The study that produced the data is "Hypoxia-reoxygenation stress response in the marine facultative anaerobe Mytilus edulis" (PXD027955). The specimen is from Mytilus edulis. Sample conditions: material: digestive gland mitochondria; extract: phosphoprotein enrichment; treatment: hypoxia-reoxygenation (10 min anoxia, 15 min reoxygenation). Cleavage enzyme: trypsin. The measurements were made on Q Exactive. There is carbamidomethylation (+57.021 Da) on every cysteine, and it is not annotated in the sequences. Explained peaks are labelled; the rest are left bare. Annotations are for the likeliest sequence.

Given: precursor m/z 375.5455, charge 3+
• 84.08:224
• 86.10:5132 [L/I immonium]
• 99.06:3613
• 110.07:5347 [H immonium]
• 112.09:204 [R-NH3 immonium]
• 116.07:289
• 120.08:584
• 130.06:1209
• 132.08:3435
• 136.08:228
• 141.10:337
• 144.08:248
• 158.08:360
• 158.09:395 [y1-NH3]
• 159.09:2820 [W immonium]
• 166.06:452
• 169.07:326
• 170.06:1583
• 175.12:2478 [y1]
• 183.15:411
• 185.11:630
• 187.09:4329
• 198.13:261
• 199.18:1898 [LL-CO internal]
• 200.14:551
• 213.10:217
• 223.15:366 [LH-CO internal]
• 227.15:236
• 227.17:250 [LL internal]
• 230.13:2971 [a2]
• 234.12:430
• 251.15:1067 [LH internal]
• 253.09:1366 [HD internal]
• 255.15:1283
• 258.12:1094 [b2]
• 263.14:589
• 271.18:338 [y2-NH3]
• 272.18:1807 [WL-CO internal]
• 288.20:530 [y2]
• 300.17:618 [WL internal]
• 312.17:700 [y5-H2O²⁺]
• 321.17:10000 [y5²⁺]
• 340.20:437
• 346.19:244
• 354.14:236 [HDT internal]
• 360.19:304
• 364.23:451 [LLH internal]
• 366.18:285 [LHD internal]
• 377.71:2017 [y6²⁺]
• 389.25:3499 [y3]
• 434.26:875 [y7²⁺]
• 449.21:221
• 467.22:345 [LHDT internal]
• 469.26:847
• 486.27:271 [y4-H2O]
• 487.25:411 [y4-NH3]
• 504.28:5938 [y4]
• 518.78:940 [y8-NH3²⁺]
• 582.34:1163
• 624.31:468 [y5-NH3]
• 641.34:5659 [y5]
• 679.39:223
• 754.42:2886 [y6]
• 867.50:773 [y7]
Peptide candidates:
- AWLLHDTLR [secure]
Modifications: none
Error: +0.7 ppm
Bond coverage: 7 of 8
Protein: ABCC9 (MEDL_63828, A0A8S3VBW3)
Protein positions: 767-775
Organism: Mytilus edulis
Observed mass: 1123.615 Da
Order not fixed by the main ion series: A1-W2